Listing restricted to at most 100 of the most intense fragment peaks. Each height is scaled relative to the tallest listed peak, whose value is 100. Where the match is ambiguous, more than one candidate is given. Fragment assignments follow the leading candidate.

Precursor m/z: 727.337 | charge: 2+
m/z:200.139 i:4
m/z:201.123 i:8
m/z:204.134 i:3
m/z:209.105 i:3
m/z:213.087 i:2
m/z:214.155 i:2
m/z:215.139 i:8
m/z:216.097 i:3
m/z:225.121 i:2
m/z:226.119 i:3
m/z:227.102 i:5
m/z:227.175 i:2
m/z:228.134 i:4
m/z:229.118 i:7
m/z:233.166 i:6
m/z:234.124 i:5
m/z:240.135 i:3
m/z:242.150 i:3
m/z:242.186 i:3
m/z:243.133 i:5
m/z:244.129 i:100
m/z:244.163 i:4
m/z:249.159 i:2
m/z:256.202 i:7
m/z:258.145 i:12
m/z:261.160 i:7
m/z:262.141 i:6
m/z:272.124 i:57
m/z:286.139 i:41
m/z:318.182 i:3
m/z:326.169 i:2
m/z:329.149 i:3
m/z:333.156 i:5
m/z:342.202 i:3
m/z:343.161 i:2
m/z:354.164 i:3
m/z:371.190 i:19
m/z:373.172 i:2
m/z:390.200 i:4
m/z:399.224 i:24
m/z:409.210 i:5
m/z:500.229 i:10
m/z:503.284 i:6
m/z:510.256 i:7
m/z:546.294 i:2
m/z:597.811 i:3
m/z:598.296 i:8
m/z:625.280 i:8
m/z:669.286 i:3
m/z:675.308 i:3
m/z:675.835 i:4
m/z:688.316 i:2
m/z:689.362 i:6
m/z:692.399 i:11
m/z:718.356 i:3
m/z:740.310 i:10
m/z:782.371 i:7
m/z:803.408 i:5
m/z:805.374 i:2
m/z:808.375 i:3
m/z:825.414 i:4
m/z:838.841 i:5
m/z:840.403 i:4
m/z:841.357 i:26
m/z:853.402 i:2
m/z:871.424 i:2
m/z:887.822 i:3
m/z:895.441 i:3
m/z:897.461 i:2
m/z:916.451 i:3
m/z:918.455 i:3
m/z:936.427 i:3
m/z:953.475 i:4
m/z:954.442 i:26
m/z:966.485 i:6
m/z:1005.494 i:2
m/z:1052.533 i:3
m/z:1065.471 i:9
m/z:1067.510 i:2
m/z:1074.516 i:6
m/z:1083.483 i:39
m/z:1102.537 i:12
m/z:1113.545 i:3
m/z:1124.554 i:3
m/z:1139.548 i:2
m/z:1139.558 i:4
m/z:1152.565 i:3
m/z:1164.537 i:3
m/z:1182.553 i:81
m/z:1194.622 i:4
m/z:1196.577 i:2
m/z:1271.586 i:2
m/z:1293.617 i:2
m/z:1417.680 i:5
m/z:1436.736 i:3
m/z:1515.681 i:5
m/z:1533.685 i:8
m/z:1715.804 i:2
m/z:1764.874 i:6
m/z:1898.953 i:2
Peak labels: 262.141 y2 +DK; 409.210 y3 +F; 510.256 y4 +T; 625.280 y5 +D; 740.310 y6 +D; 841.357 y7 +T; 954.442 y8 +L; 1083.483 y9 +E; 1182.553 y10 +V; 272.124 b2 +(cam)-DV; 371.190 b3 +V; 936.427 y8-H2O; 1065.471 y9-H2O; 1164.537 y10-H2O; 244.129 a2; 201.123 VE-CO internal; 215.139 LT internal; 225.121 EL-H2O internal; 229.118 VE internal; 243.133 EL internal; 342.202 VEL internal
Proposed peptide: (cam)-DVVELTDDTFDK (confidence 60%) or D(cam)VVELTDDTFDK (confidence 10%)
These differ only in where the modification sits.
Neutral mass: 1452.659 Da

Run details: The sample under study is from Mus musculus. Recorded for this sample: strain: NOD; material: pancreatic islets. Digestion enzyme: trypsin. The mass spectrometer was timsTOF. The software merged each recognised isotope cluster into one peak at charge 1.